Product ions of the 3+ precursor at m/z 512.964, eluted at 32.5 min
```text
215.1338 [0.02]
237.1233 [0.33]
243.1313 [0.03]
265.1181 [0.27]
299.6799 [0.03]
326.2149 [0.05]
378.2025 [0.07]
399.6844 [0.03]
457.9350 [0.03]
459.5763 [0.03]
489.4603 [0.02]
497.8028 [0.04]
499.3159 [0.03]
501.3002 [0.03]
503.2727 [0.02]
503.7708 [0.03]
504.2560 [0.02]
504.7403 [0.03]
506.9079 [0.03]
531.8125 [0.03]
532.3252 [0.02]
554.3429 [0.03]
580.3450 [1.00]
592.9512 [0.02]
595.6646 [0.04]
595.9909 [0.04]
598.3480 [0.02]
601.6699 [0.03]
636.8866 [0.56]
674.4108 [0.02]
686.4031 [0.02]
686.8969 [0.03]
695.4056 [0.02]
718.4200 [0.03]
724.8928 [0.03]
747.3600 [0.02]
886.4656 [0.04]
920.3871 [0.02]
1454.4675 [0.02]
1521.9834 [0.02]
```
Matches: {"TYIPPKGETKKKF": 0.99}
PTMs: none | Chemical formula: C73H117N17O19 | Intensity explained: 74% | Bonds covered: 5 of 12 | Residues whose order the peaks leave open: P4-E8, T9-K12
Annotated peaks: 580.3450: y10++ | 636.8866: y11++ | 237.1233: a2 | 265.1181: b2 | 378.2025: b3 | 326.2149: y5++ | 886.4656: b8 | 718.4200: y12++ | 686.4031: b12++

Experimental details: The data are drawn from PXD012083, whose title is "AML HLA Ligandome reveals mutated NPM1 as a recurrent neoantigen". Species sampled: Homo sapiens. Conditions of this sample: material: peripheral blood mononuclear cells; clinical group: acute myeloid leukemia; extract: HLA-bound peptides (immunoprecipitation). The spectra come from peptides that were not subjected to protease digestion. For these spectra the fragmentation method was CID.